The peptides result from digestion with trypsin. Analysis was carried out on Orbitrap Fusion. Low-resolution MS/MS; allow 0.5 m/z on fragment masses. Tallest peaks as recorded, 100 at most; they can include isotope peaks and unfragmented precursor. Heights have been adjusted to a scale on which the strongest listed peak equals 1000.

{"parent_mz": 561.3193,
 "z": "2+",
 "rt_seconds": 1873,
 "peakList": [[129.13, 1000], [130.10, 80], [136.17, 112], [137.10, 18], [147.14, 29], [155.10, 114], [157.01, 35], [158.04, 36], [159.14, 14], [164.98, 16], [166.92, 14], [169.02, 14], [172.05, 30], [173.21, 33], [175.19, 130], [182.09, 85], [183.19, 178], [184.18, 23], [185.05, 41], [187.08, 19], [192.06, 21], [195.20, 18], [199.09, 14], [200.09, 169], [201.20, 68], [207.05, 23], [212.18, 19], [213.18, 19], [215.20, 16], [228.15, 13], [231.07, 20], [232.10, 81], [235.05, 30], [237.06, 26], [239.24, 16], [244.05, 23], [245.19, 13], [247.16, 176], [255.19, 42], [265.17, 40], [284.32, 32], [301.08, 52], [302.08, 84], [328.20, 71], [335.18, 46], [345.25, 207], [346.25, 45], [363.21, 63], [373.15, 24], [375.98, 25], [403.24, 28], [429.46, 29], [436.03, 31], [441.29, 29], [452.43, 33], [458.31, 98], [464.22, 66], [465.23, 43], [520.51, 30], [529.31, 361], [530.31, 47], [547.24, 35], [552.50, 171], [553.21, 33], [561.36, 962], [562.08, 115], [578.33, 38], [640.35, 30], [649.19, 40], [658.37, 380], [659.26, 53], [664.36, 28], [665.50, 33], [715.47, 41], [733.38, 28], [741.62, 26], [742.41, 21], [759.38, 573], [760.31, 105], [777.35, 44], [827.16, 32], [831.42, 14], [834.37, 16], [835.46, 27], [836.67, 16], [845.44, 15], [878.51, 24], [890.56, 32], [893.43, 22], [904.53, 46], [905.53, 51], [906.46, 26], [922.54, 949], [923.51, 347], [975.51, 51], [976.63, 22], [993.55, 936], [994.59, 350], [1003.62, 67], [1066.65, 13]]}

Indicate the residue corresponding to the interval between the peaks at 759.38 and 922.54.
The separation is 163.16, consistent with tyrosine (Y) at residue mass 163.06.

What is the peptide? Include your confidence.
KAYTEALIGR
Certainty: confident, 99%

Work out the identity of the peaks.
136.17 = immonium Y; 158.04 = y(1)-NH3; 172.05 = a(2); 175.19 = y(1); 182.09 = b(2)-H2O; 183.19 = b(2)-NH3; 200.09 = b(2); 232.10 = y(2); 265.17 = y(5) 2+; 328.20 = y(3)-NH3; 335.18 = a(3); 345.25 = y(3); 363.21 = b(3); 441.29 = y(4)-NH3; 458.31 = y(4); 464.22 = b(4); 529.31 = y(5); 530.31 = y(5) M+1; 552.50 = parent-H2O 2+; 640.35 = y(6)-H2O; 658.37 = y(6); 659.26 = y(6) M+1; 664.36 = b(6); 759.38 = y(7); 760.31 = y(7) M+1; 777.35 = b(7); 890.56 = b(8); 904.53 = y(8)-H2O; 905.53 = y(8)-NH3; 906.46 = y(8)-NH3 M+1; 922.54 = y(8); 923.51 = y(8) M+1; 975.51 = y(9)-H2O; 976.63 = y(9)-H2O M+1; 993.55 = y(9); 994.59 = y(9) M+1

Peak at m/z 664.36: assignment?
The signal at m/z 664.36 corresponds to b(6), namely the first 6 residues (KAYTEA), charge 1+.

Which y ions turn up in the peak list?
y1, y2, y3, y4, y5, y6, y7, y8 and y9.

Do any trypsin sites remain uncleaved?
Uncut after K1; total 1.

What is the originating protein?
Multifunctional 2-oxoglutarate metabolism enzyme (kgd, A0R2B1), residues 772 to 781.